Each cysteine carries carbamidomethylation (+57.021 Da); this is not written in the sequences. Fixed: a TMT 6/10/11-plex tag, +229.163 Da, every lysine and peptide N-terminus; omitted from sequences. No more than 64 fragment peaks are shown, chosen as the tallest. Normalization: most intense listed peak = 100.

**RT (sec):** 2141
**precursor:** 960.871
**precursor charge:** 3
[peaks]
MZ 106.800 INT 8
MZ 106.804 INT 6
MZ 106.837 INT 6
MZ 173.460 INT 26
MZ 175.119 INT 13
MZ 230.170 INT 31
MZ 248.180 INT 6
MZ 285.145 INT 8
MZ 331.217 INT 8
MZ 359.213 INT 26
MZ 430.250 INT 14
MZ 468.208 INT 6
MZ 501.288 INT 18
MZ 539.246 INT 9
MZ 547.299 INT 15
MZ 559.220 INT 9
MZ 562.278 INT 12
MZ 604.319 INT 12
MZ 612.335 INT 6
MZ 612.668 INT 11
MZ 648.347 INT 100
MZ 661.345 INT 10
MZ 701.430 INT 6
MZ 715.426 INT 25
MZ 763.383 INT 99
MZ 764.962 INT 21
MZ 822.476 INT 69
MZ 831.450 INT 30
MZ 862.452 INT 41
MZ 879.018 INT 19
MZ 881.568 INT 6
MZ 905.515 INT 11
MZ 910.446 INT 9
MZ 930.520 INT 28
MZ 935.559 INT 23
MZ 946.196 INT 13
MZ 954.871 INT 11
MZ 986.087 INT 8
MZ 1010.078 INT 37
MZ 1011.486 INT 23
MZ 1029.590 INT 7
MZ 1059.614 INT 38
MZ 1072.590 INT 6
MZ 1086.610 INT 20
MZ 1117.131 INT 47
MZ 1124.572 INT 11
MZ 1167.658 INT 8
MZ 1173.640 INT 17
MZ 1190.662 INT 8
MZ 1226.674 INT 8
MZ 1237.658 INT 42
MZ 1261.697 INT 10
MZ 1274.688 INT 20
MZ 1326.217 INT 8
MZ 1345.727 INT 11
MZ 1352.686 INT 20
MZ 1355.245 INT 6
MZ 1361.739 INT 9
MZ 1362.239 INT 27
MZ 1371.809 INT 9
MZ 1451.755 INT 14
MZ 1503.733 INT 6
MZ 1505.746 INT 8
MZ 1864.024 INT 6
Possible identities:
1) EAAFDVPLKVDLITFDTPFAGR, very high, 99%
PTMs: only the fixed ones; Formula: C129[13C]8H212N28[15N]2O37; Intensity explained: 59%; Cleavages seen: 16 of 21; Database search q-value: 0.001; Protein: Biotinidase (BTD, P43251); Residues: 218-239; Specificity: one end was not made by the enzyme; Residues whose order the peaks leave open: F4-D5, P7-L8, P18-G21
Assigned peaks:
175.119 → y1+
547.299 → y5+
910.446 → y8+
1011.486 → y9+
1124.572 → y10+
1237.658 → y11+
1352.686 → y12+
1451.755 → y13+
1010.078 → y16++
1190.662 → y19++
1261.697 → y21++
359.213 → b1+
430.250 → b2+
501.288 → b3+
763.383 → b5+
862.452 → b6+
1072.590 → b8+
715.426 → b9++
764.962 → b10++
822.476 → b11++
879.018 → b12++
935.559 → b13++
986.087 → b14++
1059.614 → b15++
1117.131 → b16++
1167.658 → b17++
331.217 → a1+
954.871 → precursor-H2O+++
230.170 → whole tag

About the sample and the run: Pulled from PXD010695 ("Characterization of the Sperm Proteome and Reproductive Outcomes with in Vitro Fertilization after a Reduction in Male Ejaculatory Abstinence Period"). The sample under study is from Homo sapiens. Sample details: material: sperm from semen; clinical group: normal. The protease here was trypsin. Note that the data were acquired on Orbitrap Fusion with HCD fragmentation.